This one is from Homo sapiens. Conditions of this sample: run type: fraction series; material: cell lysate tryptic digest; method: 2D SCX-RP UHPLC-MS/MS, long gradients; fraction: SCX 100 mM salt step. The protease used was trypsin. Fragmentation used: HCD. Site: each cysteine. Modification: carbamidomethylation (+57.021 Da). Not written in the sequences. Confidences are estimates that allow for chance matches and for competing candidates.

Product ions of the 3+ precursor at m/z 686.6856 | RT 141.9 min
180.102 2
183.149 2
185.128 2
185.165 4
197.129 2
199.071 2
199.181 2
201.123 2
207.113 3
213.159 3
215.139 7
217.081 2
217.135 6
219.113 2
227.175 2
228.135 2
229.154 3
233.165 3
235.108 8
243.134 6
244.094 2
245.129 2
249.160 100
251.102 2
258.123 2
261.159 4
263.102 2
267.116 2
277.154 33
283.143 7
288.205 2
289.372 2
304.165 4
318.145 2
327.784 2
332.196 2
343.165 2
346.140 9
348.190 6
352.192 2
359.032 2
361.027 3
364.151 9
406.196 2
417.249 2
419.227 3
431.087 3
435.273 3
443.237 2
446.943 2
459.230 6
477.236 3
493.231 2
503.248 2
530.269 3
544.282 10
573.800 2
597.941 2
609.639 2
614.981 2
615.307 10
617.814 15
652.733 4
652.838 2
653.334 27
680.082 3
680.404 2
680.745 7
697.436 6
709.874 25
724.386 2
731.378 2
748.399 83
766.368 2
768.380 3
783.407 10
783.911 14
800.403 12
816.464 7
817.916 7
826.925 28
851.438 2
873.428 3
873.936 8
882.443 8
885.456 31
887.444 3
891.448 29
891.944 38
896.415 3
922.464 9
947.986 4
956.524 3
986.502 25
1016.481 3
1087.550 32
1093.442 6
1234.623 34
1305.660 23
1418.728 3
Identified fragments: 288.205: y2 | 435.273: y3 | 748.399: y6 | 885.456: y7 | 443.237: y7^2 | 986.502: y8 | 1087.550: y9 | 544.282: y9^2 | 1234.623: y10 | 617.814: y10^2 | 1305.660: y11 | 653.334: y11^2 | 1418.728: y12 | 709.874: y12^2 | 783.407: y13^2 | 826.925: y14^2 | 891.448: y15^2 | 947.986: y16^2 | 277.154: b2 | 406.196: b3 | 493.231: b4 | 731.378: y6-NH3 | 817.916: y14-H2O^2 | 882.443: y15-H2O^2 | 249.160: a2 | 185.128: LA internal | 199.071: ES-H2O internal | 207.113: SF-CO internal | 215.139: LE-CO internal | 217.081: ES internal | 219.113: AF internal | 233.165: FL-CO internal | 235.108: SF internal | 243.134: LE internal | 261.159: FL internal | 332.196: FLA internal | 346.140: ESF-H2O internal | 348.190: SFL internal | 364.151: ESF internal | 419.227: SFLA internal | 477.236: LESF internal | 783.911: y13^2+i | 891.944: y15^2+i
Rank 1: YLESFLAFTTHPSQ[Deamidated]FLR
How sure: 0.99
Modified residues: deamidation on Q14
Formula: C98H140N22O27
Theoretical neutral mass: 2057.0258 Da
Mass error: +4.4 ppm
Bond coverage: 13 of 16
Source protein: Exportin-5 (XPO5, Q9HAV4)
Residues: 352-368
Taxon: Homo sapiens
Measured neutral mass: 2057.035 Da
Residues the ladder does not order: P12-Q14, L16-R17